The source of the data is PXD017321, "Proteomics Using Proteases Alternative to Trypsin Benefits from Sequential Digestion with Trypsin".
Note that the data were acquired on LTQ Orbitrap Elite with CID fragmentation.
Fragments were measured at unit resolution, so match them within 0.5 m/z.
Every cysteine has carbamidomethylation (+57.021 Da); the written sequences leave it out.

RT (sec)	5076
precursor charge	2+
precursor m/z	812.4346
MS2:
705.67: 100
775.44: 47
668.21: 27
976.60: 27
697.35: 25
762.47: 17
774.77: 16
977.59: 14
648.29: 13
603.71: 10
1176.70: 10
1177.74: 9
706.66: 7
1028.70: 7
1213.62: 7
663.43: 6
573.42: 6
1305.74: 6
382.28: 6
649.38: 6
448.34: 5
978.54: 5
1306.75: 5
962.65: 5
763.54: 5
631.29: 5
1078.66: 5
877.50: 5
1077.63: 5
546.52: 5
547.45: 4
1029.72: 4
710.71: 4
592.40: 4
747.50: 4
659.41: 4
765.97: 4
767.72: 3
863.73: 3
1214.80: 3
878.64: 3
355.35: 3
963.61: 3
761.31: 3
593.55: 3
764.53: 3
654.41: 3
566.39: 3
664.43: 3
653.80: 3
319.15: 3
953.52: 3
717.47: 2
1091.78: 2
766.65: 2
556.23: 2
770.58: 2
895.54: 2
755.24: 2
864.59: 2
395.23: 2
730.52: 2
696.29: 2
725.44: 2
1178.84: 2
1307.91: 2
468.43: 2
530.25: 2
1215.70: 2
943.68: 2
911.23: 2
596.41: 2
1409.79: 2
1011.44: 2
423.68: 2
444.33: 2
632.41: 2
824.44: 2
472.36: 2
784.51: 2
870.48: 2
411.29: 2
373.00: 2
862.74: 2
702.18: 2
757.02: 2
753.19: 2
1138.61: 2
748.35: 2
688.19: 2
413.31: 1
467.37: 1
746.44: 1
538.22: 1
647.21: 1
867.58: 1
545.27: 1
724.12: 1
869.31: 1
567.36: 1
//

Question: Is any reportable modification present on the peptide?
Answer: Nope.

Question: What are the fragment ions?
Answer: 319.15 y3+, 648.29 y6+, 747.50 y7+, 1213.62 y12+, 705.67 y14++, 877.50 b9+, 976.60 b10+, 1077.63 b11+, 1176.70 b12+, 1305.74 b13+, 631.29 y6-NH3+, 632.41 y6-NH3+ M+1, 649.38 y6+ M+1, 748.35 y7+ M+1, 878.64 b9+ M+1, 977.59 b10+ M+1, 1177.74 b12+ M+1, 1214.80 y12+ M+1, 1306.75 b13+ M+1

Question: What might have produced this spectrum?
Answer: DVPVGKPLAVTVENEG
Posterior probability: 99%

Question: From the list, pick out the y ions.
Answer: y3, y6, y7, y12 and y14.

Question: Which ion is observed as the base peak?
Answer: The signal at m/z 705.67 is annotated y14++: the last 14 residues (PVGKPLAVTVENEG), charge 2+.